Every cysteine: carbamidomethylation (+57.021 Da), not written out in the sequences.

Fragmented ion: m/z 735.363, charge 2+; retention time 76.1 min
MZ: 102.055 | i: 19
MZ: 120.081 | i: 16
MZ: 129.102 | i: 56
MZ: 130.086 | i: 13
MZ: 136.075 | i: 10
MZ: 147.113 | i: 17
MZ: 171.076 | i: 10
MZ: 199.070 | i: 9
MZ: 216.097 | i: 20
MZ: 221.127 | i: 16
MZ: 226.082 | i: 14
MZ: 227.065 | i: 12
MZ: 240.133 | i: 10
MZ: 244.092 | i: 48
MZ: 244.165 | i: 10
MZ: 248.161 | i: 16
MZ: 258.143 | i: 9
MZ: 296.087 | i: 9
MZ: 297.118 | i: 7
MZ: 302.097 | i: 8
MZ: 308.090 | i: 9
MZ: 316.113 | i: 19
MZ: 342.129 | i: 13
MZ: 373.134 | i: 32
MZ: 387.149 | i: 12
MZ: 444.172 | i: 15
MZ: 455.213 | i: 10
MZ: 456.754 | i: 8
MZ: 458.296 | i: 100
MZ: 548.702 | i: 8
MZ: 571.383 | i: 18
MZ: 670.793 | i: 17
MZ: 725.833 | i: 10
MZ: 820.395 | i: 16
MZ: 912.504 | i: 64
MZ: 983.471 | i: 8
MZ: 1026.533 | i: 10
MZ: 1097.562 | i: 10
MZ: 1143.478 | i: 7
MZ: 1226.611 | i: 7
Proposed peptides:
  NEEANPEDIPLTK: 90%
Modifications: none
Chemical formula: C62H100N16O25
Cleavages seen: 8 of 12
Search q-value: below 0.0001
Order not fixed by the main ion series: N1-E2, P6-D8, P10-L11
Peak annotations:
147.11 y1+
248.16 y2+
458.30 y4+
571.38 y5+
912.50 y8+
456.75 y8++
1026.53 y9+
1226.61 y11+
244.09 b2+
373.13 b3+
444.17 b4+
129.10 y1-H2O+
130.09 y1-NH3+
226.08 b2-H2O+
227.07 b2-NH3+
216.10 a2+
342.13 internal PED
455.21 internal PEDI
102.06 immonium E

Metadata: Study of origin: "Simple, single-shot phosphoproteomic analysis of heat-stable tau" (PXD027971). Organisms in this study: Macaca mulatta and Rattus norvegicus. The study develops an antibody-free, single-shot LC-MS/MS method to profile phosphorylation across the whole heat-stable tau protein, first in young versus aged rat frontal cortex and then in rhesus macaque prefrontal cortex. Macaques of different ages, young (<18 years) and aged (>18 years), including an aged animal with known low tau phosphorylation, were analysed. Each sample was run as total lysate and after TiO2 phosphopeptide enrichment, using either DTT or TCEP reduction. Sample conditions: material: dorsolateral prefrontal cortex; time: 19.5 years of age; age group: aged, low tau phosphorylation; extract: heat-stable fraction, total lysate (unenriched). The protease here was trypsin. For these measurements the instrument was Q Exactive.